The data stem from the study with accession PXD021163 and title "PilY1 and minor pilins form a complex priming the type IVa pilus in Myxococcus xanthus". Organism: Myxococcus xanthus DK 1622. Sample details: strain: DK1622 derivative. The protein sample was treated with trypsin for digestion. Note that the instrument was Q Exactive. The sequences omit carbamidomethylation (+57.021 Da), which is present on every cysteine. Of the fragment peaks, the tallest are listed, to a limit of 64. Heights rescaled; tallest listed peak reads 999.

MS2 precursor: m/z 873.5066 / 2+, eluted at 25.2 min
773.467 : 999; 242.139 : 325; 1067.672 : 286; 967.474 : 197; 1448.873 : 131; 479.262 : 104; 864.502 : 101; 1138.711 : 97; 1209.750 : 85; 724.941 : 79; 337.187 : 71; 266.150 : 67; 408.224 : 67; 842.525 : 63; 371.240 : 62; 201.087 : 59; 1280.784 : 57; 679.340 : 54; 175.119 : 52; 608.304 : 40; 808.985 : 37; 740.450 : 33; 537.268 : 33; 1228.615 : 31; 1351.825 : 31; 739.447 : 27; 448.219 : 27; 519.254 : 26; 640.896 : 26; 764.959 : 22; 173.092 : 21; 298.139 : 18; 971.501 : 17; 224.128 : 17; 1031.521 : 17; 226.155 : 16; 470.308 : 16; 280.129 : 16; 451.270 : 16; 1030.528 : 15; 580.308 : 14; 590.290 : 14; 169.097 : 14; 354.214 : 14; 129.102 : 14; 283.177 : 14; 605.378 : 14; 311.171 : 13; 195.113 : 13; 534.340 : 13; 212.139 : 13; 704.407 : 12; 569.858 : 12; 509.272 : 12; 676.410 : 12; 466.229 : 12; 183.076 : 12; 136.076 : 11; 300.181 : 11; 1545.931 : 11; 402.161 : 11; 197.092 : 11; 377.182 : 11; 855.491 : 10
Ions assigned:
169.097  int(AP)
173.092  a2
175.119  y1
183.076  b2-H2O
195.113  int(PP)
201.087  b2
226.155  int(PK)
266.150  int(APP)
280.129  b3-H2O
298.139  b3
311.171  int(PAAA)
337.187  int(APPA)
354.214  y3-NH3
371.240  y3
377.182  b4-H2O
408.224  int(PPAAA)
448.219  b5-H2O
466.229  b5
470.308  y4
479.262  int(PPAAAA)
509.272  a6
519.254  b6-H2O
534.340  y9++
537.268  b6
569.858  y10++
580.308  a7
590.290  b7-H2O
605.378  y11++
608.304  b7
640.896  y12++
676.410  y13++
679.340  b8
724.941  y14++
764.959  y15-NH3++
773.467  y15++
808.985  y16++
842.525  y7
864.502  parent-H2O++
1067.672  y9
1138.711  y10
1209.750  y11
1280.784  y12
1351.825  y13
1448.873  y14
1545.931  y15
Interpretation: EAPPAAAAPKPFKVPVR [99%]
Molecular formula: C82H132N22O20 | Precursor mass error: -0.1 ppm | Bonds covered: 12 of 16 | Species: Myxococcus xanthus | Measured neutral mass: 1744.999 Da | Residues the ladder does not order: P9-K10, P11-K13, P15-V16